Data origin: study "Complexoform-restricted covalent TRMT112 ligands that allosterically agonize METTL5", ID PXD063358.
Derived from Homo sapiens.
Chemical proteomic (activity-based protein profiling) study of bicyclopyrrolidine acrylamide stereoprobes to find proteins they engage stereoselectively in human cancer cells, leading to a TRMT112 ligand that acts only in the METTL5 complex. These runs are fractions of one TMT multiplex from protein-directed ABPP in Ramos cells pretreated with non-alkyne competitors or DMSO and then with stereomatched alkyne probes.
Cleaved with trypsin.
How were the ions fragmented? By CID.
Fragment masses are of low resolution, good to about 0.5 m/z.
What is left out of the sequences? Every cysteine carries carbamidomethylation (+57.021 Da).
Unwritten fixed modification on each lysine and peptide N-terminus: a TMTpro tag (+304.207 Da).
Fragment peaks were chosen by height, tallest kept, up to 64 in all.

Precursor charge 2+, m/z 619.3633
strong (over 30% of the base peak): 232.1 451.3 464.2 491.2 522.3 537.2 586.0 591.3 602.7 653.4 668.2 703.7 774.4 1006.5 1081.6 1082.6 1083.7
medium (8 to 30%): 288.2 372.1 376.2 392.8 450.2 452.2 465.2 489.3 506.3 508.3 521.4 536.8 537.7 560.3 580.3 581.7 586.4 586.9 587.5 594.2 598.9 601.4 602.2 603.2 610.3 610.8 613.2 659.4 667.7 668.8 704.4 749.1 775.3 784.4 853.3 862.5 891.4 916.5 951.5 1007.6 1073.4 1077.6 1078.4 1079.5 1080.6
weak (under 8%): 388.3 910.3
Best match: ALAVDAAFR (98%)
Theoretical neutral mass: 1236.7151 Da
Error: -2.5 ppm
Explained intensity: 17%
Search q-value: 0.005
From protein: SAC3 domain-containing protein 1 (SAC3D1, A6NKF1)
Location: 262-270
Species: Homo sapiens
Order taken from the database: F8-R9
Peaks accounted for:
| m/z | ion |
|---|---|
| 376.2 | b(1) |
| 464.2 | y(4) |
| 465.2 | y(4) isotope |
| 489.3 | b(2) |
| 560.3 | b(3) |
| 610.3 | precursor-H2O++ |
| 659.4 | b(4) |
| 774.4 | b(5) |
| 775.3 | b(5) isotope |
| 862.5 | y(8) |
| 916.5 | b(7) |